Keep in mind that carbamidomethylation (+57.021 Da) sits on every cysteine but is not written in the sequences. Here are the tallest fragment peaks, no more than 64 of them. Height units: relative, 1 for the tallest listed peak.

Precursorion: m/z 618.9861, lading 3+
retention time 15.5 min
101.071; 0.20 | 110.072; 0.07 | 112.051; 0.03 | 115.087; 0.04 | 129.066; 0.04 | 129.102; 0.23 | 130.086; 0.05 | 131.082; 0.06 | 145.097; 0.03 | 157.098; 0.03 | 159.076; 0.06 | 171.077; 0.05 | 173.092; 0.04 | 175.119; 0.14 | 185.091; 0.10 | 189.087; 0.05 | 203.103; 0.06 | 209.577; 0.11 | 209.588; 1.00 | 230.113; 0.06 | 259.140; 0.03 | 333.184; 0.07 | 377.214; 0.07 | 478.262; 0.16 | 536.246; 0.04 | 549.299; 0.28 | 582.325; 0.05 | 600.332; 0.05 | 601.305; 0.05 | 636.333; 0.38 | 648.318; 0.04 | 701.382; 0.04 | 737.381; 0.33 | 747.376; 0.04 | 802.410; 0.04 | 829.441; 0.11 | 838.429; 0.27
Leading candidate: KPATTTTQSTTTSATTTR
How sure: 99%
Not ruled out: none in contention
Mods: none; Calculated mass: 1853.9330 Da; Error: +1.8 ppm; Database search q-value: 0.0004; Measured neutral mass: 1853.936 Da
Peak labels: 101.071 immonium Q, 131.082 int. SA-CO, 145.097 int. AT-CO, 159.076 int. SA, 171.077 int. ST-H2O, 173.092 int. AT, 175.119 y1, 185.091 int. TT-H2O, 189.087 int. ST, 203.103 int. TT, 230.113 int. TQ, 259.140 y2-NH3, 377.214 y3, 478.262 y4, 549.299 y5, 582.325 b6-H2O, 600.332 b6, 601.305 b12-H2O²⁺, 636.333 y6, 701.382 b7, 737.381 y7, 829.441 b8, 838.429 y8

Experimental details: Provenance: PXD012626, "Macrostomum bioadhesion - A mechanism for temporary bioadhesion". Biological source: Macrostomum lignano. Enzyme: trypsin. Run on Q Exactive, fragmented with HCD.